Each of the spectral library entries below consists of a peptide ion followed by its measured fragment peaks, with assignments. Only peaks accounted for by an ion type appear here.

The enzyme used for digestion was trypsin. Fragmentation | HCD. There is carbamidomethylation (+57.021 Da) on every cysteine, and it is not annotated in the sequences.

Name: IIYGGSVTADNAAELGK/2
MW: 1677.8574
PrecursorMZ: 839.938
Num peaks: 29
129.103 11 y1-H2O
136.076 49 immonium Y
147.113 9 y1
186.088 9 int. NA
186.123 5 y2-H2O
199.181 100 a2
202.083 5 int. GGS
204.134 27 y2
221.093 17 int. YG
227.176 60 b2
278.115 13 int. YGG
301.150 5 int. GGSV
317.219 23 y3
365.147 13 int. YGGS
391.199 5 int. IYGG
428.251 5 y4-H2O
446.262 17 y4
517.301 16 y5
588.337 10 y6
702.379 24 y7
817.401 24 y8
888.445 26 y9
989.491 76 y10
1088.553 24 y11
1175.598 13 y12
1232.611 12 y13
1272.616 6 y14-NH3
1289.632 31 y14
1452.705 33 y15
Estimated probability: 99%

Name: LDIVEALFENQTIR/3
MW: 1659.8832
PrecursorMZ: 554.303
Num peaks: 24
120.081 100 immonium F
175.119 23 y1
185.165 7 int. IV-CO
201.124 15 a2
213.160 6 int. IV
229.119 27 b2
249.124 20 int. FE-CO
277.119 12 int. FE
288.203 7 y2
300.156 16 int. VEA
314.172 6 int. EAL
342.202 12 b3
389.252 16 y3
413.240 10 int. IVEA
500.281 6 y4-NH3
517.308 12 y4
614.327 10 y5-NH3
631.352 31 y5
641.347 13 b6
742.384 7 y6-H2O
743.370 12 y6-NH3
760.395 34 y6
890.441 7 y7-NH3
907.462 25 y7
Estimated probability: 99%

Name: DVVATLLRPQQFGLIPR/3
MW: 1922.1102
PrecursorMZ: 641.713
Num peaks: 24
143.118 8 int. VA-CO
171.113 7 int. VA
175.119 8 y1
187.108 86 a2
187.143 8 int. TL-CO
215.103 61 b2
215.139 5 int. TL
255.145 13 y2-NH3
272.173 10 y2
314.172 19 b3
555.361 10 y5
597.844 4 y10-NH3++
606.356 18 y10++
662.897 47 y11++
702.430 7 y6
719.438 28 y12++
761.451 5 y13-NH3++
769.963 79 y13++
796.475 8 y14-H2O++
796.979 13 y14-H2O++ M+1
805.482 100 y14++
846.014 10 y15-H2O++
855.015 55 y15++
1055.598 31 y9
Estimated probability: 99%

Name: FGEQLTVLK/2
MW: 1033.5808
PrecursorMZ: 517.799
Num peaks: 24
72.082 27 immonium V
84.045 9 immonium E-H2O
84.082 9 immonium K-NH3
86.097 58 immonium L/I
101.071 7 immonium Q
102.056 10 immonium E
120.081 100 immonium F
129.103 12 y1-H2O
130.087 9 y1-NH3
147.113 16 y1
159.077 7 int. GE-CO
173.129 3 int. TV-CO
177.102 8 a2
187.072 8 int. GE
201.124 4 int. TV
205.098 13 b2
260.197 9 y2
315.130 4 int. GEQ
359.266 3 y3
460.315 5 y4
573.398 4 y5
701.452 3 y6
830.497 4 y7
887.521 10 y8
Estimated probability: 99%